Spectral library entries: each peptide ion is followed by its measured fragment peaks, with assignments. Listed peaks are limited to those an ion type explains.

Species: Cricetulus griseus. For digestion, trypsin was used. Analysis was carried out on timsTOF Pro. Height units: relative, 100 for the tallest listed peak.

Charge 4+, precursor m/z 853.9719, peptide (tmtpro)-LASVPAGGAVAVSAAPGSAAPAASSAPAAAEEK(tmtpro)
141.102 58 int. PA-CO
155.083 28 int. PG
169.098 100 int. PA
187.106 5 int. SV
224.104 14 int. PGS-H2O
226.120 24 int. PAG
240.134 23 int. AAP
242.115 17 int. PGS
283.141 13 int. PAGG
313.151 4 int. APGS
341.215 12 int. AVAV
354.177 8 int. PAGGA
384.188 11 int. PGSAA
453.245 5 y6-NH3²⁺
558.357 4 b3-H2O
576.366 15 b3
580.360 13 y2
647.438 6 a4
657.423 14 b4-H2O
675.434 93 b4
709.402 17 y3
772.489 5 b5
780.437 25 y4
843.522 15 b6
851.469 19 y5
900.546 5 b7
922.511 7 y6
957.568 55 b8
1019.570 60 y7
1028.605 87 b9
1090.598 7 y8
1127.674 39 b10
1177.635 5 y9
1198.709 24 b11
1297.782 7 b12
1503.793 10 y13
1886.976 11 y18
Posterior probability: 99%